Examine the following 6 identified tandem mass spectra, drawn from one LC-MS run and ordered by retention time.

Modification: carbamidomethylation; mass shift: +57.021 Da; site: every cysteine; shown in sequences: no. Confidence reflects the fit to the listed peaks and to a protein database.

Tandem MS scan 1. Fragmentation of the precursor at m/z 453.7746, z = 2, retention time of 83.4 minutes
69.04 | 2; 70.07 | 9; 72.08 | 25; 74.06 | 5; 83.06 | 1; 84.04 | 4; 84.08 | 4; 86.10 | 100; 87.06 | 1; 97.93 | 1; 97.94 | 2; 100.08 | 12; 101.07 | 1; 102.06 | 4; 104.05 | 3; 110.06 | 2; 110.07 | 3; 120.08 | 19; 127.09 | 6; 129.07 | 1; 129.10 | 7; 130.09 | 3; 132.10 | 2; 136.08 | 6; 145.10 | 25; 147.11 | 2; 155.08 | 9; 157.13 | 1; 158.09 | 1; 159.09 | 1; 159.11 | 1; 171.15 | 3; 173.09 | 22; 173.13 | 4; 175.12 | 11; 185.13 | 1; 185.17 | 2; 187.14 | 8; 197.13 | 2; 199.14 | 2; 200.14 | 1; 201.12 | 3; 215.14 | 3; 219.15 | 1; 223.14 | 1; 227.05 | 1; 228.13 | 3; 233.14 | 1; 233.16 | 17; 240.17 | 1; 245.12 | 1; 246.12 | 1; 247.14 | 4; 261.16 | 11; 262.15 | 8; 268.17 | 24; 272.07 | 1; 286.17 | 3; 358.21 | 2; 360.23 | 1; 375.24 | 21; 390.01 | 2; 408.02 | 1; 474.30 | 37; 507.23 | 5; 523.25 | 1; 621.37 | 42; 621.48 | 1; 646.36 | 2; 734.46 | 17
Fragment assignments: 72.08 imm V, 74.06 imm T, 86.10 imm L/I, 120.08 imm F, 145.10 a2, 155.08 b2-H2O, 158.09 y1-NH3, 173.09 b2, 173.13 int LS-CO, 175.12 y1, 187.14 int TL-CO, 197.13 int TL-H2O, 201.12 int LS, 215.14 int TL, 219.15 int FV-CO, 233.16 int LF-CO, 245.12 y2-NH3, 247.14 int FV, 261.16 int LF, 262.15 y2, 268.17 b3-H2O, 286.17 b3, 358.21 y3-NH3, 360.23 int LFV, 375.24 y3, 474.30 y4, 621.37 y5, 734.46 y6
Top hit: ATLFVLSR (99%)
Chemical formula: C42H71N11O11 | Precursor mass error: +1.3 ppm | Intensity explained: 79% | Observed mass: 905.535 Da | Order not fixed by the main ion series: A1-T2

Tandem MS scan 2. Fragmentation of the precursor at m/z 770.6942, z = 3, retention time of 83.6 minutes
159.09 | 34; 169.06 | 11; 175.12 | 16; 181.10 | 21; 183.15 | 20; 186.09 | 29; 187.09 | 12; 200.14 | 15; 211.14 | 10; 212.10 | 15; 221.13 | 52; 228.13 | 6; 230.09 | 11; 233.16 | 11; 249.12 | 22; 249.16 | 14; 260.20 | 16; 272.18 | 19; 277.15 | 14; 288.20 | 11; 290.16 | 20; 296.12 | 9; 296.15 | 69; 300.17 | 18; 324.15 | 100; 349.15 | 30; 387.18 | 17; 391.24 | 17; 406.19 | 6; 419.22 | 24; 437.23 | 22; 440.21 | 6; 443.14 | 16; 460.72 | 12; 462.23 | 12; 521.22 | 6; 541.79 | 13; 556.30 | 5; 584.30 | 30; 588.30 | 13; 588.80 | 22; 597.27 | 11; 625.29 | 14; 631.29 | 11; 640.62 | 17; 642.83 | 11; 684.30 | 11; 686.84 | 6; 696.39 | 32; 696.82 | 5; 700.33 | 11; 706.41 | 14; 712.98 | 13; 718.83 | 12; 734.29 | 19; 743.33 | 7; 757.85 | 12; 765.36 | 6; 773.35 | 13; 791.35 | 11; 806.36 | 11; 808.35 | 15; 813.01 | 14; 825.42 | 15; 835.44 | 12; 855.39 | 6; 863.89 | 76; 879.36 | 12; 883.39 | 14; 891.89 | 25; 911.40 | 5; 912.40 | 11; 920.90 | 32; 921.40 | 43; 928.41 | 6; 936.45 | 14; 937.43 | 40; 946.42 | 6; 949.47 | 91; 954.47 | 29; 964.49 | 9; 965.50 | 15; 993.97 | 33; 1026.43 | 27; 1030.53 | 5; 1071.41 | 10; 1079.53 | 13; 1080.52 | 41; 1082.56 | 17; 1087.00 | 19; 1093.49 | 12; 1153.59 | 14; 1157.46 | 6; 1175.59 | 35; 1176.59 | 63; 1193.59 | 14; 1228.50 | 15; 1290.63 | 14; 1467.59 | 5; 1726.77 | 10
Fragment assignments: 159.09 imm W, 200.14 int AK, 260.20 y2, 296.15 a2, 300.17 y5++, 324.15 b2, 391.24 y3, 419.22 b3-H2O, 437.23 b3, 443.14 int PDDD, 541.79 y9++, 556.30 a4, 584.30 b4, 642.83 y11++, 696.39 y6, 700.33 y12++, 743.33 b12++, 757.85 y13++, 806.36 y14-H2O++, 825.42 y7, 855.39 y15-NH3++, 863.89 y15++, 883.39 b15-NH3++, 891.89 b15++, 911.40 b7, 928.41 y16-H2O++, 936.45 y8-H2O, 937.43 y16++, 954.47 y8, 993.97 y17++, 1026.43 b8, 1082.56 y9, 1087.00 y18++, 1153.59 y10, 1157.46 b9, 1228.50 b10, 1726.77 y15
Top hit: HWLFPDDDMAKEEPAHMIK (99%)
Chemical formula: C104H152N26O30S2 | Precursor mass error: -0.1 ppm | Intensity explained: 43% | Observed mass: 2309.061 Da | Order not fixed by the main ion series: P5-D6, I18-K19

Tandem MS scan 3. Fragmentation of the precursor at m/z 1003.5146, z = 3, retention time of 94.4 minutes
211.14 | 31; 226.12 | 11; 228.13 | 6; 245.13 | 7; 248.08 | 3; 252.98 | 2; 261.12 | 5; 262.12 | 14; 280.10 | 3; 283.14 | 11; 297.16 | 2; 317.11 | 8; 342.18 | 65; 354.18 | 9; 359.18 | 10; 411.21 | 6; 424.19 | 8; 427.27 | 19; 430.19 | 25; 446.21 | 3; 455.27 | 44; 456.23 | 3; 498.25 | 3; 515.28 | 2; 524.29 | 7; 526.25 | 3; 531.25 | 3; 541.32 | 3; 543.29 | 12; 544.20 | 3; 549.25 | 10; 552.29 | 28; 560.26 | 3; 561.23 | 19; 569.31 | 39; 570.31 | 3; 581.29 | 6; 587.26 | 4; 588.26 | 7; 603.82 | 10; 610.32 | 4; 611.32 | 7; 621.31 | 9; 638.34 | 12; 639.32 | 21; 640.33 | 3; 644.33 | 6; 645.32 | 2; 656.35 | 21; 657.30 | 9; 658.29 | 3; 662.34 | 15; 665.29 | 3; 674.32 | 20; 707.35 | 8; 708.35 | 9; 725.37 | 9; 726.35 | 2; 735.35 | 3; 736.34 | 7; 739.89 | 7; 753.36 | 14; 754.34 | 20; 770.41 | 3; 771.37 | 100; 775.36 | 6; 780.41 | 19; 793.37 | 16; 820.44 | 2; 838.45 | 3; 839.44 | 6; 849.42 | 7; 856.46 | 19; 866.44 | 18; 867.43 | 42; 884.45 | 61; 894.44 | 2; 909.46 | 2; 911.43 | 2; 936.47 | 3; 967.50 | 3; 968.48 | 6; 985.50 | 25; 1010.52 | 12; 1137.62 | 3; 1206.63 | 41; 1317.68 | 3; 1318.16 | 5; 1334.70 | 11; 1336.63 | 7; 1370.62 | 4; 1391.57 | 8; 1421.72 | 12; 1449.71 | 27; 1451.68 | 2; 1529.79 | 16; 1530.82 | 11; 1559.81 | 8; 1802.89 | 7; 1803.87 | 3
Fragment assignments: 262.12 b2, 603.82 y11++, 610.32 y5, 725.37 b13++, 780.41 y7, 909.46 y8, 936.47 b8, 1010.52 y9, 1206.63 y11, 1317.68 y25++, 1334.70 y13, 1336.63 b12, 1421.72 a13, 1449.71 b13, 1559.81 y15, 1802.89 b17
Top hit: FNIYNGARPSESLPQGAPVTEGITQYAK (90%)
Chemical formula: C134H206N36O43 | Precursor mass error: +6.0 ppm | Intensity explained: 16% | Observed mass: 3007.522 Da | Order not fixed by the main ion series: F1-N2, Y4-R8, P9-S12, P14-Q15, G16-A17, P18-V19, G22-I23, T24-K28

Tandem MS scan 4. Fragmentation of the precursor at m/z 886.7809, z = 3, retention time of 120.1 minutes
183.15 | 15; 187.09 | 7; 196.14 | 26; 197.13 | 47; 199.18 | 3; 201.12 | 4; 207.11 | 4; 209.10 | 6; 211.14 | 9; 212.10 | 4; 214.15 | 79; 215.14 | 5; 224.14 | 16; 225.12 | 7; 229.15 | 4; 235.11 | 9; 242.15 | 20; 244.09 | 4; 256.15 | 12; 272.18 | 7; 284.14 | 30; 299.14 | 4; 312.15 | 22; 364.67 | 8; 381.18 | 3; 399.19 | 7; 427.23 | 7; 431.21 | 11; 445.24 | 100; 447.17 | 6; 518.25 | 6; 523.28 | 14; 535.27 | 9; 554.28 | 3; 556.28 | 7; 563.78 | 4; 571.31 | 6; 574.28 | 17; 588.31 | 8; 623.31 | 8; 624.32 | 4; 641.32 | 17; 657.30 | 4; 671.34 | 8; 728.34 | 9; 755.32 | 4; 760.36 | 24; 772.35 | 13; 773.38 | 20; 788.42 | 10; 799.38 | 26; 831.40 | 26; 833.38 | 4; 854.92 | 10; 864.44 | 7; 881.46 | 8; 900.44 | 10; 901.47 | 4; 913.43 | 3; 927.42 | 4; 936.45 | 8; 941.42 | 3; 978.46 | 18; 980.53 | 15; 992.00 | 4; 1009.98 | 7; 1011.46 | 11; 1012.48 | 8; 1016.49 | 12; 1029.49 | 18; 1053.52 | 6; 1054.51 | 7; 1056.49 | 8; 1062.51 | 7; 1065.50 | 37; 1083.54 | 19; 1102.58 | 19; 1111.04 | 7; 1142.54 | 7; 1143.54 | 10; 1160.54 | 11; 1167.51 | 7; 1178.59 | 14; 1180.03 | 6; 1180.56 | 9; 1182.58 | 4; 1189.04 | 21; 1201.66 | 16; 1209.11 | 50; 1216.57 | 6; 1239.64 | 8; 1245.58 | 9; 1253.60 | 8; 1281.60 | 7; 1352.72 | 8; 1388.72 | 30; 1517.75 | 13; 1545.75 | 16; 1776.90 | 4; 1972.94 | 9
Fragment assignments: 183.15 int IP-CO, 197.13 int PV, 201.12 int SL, 207.11 int SF-CO, 211.14 int IP, 212.10 int PGG, 214.15 a2, 224.14 b2-H2O, 225.12 b2-NH3, 235.11 int SF, 242.15 b2, 299.14 int PGGS, 312.15 int PVD, 399.19 int PVDS, 427.23 y5-H2O, 445.24 y5, 556.28 y6-H2O, 571.31 b10++, 574.28 y6, 623.31 b6-NH3, 760.36 y7, 788.42 b14-H2O++, 831.40 y8, 864.44 b8-H2O, 978.46 y9, 1053.52 y19++, 1065.50 y10, 1111.04 y20++, 1178.59 y11, 1209.11 y22++, 1253.60 b11-NH3, 1388.72 y13, 1517.75 y14, 1776.90 y16
Top hit: QIPVDSLEMKEPIISFAWEPGGSK (90%)
Chemical formula: C121H188N28O37S | Precursor mass error: -7.6 ppm | Intensity explained: 51% | Observed mass: 2657.321 Da | Order not fixed by the main ion series: Q1-I2, P3-V4, S6-E8, M9-K10, P12-I13, P20-K24

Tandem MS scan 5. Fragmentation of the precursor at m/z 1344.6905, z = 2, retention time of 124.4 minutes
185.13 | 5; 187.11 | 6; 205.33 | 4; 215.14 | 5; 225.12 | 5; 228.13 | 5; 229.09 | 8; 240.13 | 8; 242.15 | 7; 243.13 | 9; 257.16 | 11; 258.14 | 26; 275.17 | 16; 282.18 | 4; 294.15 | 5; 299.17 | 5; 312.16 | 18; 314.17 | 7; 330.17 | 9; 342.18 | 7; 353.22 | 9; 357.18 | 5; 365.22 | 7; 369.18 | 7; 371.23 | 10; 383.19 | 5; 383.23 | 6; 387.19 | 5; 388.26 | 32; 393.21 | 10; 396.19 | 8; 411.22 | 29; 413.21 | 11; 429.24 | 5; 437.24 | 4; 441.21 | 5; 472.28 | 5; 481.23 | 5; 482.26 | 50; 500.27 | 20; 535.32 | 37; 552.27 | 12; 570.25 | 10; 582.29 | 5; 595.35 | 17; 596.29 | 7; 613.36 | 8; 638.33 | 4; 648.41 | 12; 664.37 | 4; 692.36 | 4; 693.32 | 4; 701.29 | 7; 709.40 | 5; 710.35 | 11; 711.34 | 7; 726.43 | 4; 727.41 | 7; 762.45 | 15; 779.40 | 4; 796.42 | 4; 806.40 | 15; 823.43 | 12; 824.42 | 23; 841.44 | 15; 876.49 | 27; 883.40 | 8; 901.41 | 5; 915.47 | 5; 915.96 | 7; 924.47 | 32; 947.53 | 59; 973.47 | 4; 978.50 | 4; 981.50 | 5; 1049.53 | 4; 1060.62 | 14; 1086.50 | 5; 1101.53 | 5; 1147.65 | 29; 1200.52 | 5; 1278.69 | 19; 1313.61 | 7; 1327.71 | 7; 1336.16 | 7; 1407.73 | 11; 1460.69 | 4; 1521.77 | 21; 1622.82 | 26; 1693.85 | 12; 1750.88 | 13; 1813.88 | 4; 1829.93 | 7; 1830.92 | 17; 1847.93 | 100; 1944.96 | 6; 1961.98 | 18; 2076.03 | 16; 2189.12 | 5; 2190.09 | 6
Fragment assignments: 185.13 int AL, 187.11 int SV, 215.14 a2, 225.12 b2-H2O, 228.13 int LN, 229.09 int NN, 242.15 int LQ, 243.13 b2, 257.16 y2-H2O, 258.14 y2-NH3, 275.17 y2, 299.17 int ALN, 312.16 b3-H2O, 330.17 b3, 342.18 int LNN, 371.23 y3-NH3, 388.26 y3, 411.22 b4-H2O, 413.21 int ALNN, 429.24 b4, 441.21 int PGATN, 472.28 a5, 482.26 b5-H2O, 500.27 b5, 535.32 y4, 570.25 int PGATNE, 595.35 b6-H2O, 613.36 b6, 648.41 y5, 727.41 b7, 762.45 y6, 823.43 b8-H2O, 824.42 b8-NH3, 841.44 b8, 876.49 y7, 915.47 y17-H2O++, 915.96 y17-NH3++, 924.47 y17++, 947.53 y8, 978.50 b10-NH3, 981.50 y18++, 1049.53 b11-NH3, 1060.62 y9, 1147.65 y10, 1278.69 y11, 1407.73 y12, 1521.77 y13, 1622.82 y14, 1693.85 y15, 1750.88 y16, 1829.93 y17-H2O, 1830.92 y17-NH3, 1847.93 y17, 1944.96 y18-NH3, 1961.98 y18, 2076.03 y19, 2189.12 y20
Top hit: ELSVALNNPGATNEMSIANNLFLQK (99%)
Chemical formula: C116H190N32O39S | Precursor mass error: +2.8 ppm | Intensity explained: 78% | Observed mass: 2687.366 Da | Order not fixed by the main ion series: E1-L2, Q24-K25

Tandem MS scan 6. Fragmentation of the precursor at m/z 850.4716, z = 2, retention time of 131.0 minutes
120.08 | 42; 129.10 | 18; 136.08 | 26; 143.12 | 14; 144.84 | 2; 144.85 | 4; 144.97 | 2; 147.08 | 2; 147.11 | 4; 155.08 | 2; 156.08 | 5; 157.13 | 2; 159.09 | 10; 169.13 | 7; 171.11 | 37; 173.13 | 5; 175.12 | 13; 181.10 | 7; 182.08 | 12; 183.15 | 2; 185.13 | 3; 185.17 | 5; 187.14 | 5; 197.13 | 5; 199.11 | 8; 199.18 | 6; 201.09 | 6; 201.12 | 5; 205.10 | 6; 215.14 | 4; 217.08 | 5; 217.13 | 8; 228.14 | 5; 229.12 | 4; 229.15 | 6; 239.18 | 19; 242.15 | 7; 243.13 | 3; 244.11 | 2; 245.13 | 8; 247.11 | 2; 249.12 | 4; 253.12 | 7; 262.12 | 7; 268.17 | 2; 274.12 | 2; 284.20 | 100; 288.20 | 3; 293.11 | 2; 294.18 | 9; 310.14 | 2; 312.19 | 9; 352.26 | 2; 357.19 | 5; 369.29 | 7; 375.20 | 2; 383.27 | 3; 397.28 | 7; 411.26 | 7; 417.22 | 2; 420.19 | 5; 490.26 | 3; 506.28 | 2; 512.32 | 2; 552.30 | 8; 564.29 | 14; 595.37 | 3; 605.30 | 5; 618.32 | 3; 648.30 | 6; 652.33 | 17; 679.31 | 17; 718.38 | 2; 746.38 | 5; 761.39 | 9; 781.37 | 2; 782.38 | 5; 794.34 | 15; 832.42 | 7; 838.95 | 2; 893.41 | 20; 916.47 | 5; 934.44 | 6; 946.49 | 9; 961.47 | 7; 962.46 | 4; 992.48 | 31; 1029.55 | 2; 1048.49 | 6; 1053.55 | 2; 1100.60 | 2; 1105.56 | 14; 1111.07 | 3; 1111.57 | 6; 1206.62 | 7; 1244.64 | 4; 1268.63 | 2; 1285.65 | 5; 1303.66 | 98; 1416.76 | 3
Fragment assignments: 120.08 imm F, 143.12 a2, 171.11 b2, 175.12 y1, 181.10 int PT-H2O, 187.14 int TI-CO, 197.13 int TI-H2O, 199.11 int PT, 205.10 int FG, 215.14 int TI, 262.12 int FGG, 284.20 b3, 294.18 int LPT-H2O, 312.19 int LPT, 369.29 a4, 397.28 b4, 411.26 int PTIV, 417.22 y4, 564.29 y5, 652.33 y12++, 679.31 y6, 794.34 y7, 893.41 y8, 992.48 y9, 1105.56 y10, 1206.62 y11, 1285.65 y12-H2O, 1303.66 y12, 1416.76 y13
Top hit: GLLLPTIVVDDFGGQR (99%)
Chemical formula: C77H126N20O23 | Precursor mass error: -1.1 ppm | Intensity explained: 60% | Observed mass: 1698.929 Da | Order not fixed by the main ion series: G1-L2, G13-Q15

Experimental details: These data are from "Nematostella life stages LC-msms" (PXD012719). The sample was taken from Nematostella vectensis. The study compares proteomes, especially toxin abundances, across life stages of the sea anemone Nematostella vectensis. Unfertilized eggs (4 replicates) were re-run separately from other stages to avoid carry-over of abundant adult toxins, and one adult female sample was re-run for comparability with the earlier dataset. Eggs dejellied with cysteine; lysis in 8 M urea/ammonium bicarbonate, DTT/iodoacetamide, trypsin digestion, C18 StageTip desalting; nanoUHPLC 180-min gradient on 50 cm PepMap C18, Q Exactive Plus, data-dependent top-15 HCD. Digested with trypsin. Precursors were fragmented using HCD.